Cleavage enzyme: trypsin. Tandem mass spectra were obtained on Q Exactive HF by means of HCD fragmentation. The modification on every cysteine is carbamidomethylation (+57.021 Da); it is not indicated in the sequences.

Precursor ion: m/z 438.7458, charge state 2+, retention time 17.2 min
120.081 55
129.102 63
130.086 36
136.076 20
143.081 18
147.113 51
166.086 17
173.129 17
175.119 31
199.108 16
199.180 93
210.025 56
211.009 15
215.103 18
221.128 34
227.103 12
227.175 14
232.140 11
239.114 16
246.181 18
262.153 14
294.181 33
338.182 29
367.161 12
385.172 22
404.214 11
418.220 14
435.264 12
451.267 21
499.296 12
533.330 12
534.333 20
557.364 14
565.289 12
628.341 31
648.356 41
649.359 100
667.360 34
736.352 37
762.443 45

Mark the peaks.
129.102 [y1-H2O], 120.081 [imm F], 147.113 [y1], 130.086 [y1-NH3], 294.181 [y2], 199.108 [a2], 565.289 [b5-H2O], 227.103 [b2]

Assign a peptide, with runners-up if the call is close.
PEKLDFK (prob. 85%)

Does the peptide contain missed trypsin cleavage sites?
Yes, 1: after K3.

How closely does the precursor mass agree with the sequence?
The error is +2.0 ppm relative to the theoretical m/z of 438.7449.

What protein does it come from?
Quinone oxidoreductase (CRYZ, Q08257), residues 118 to 124.